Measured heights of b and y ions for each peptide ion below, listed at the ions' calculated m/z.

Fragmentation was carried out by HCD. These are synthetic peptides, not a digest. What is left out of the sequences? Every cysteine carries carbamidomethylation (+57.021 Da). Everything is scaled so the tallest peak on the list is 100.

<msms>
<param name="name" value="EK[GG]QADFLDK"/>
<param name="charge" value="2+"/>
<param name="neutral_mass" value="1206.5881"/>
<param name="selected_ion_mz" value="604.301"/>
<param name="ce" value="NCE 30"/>
<mass_to_charge>147.113 262.140 372.188 375.224 500.246 522.292 539.780 571.283 637.319 686.310 708.356 833.379 836.415 946.463 1061.490 1078.553</mass_to_charge>
<y>30 66 18 28 11 49 20 2 41 4 82 5 100 3 4 2</y>
<label>"y1" "y2" "b2" "y3" "b3" "y4" "y8^2+" "b4" "y5" "b5" "y6" "b6" "y7" "b7" "b8" "y8"</label>
</msms>

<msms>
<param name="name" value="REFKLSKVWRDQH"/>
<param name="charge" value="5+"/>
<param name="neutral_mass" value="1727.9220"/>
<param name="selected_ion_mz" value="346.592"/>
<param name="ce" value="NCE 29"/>
<mass_to_charge>156.077 278.135 280.809 281.161 284.135 286.151 330.203 337.703 352.518 371.175 381.219 390.212 399.162 420.709 432.911 433.219 445.266 482.605 484.757 528.273 555.263 561.314 584.815 674.398 741.343 761.430 840.411</mass_to_charge>
<y>79 5 2 3 12 100 2 18 6 84 9 15 5 45 7 33 17 1 15 34 12 33 6 7 26 4 15</y>
<label>"y1" "y4^2+" "y6^3+" "b4^2+" "y2" "b2" "b8^3+" "b5^2+" "y8^3+" "y5^2+" "b6^2+" "y9^3+" "y3" "y6^2+" "y10^3+" "b3" "b7^2+" "b11^3+" "y7^2+" "y8^2+" "y4" "b4" "y9^2+" "b5" "y5" "b6" "y6"</label>
</msms>

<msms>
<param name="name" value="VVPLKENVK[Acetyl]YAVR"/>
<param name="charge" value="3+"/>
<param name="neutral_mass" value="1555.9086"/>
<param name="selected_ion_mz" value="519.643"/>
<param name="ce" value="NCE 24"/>
<mass_to_charge>199.144 345.224 508.288 574.825 631.367 678.393 679.893 891.505 1020.547</mass_to_charge>
<y>10 1 4 7 3 3 100 1 2</y>
<label>"b2" "y3" "y4" "y9^2+" "y10^2+" "y5" "y11^2+" "y7" "y8"</label>
</msms>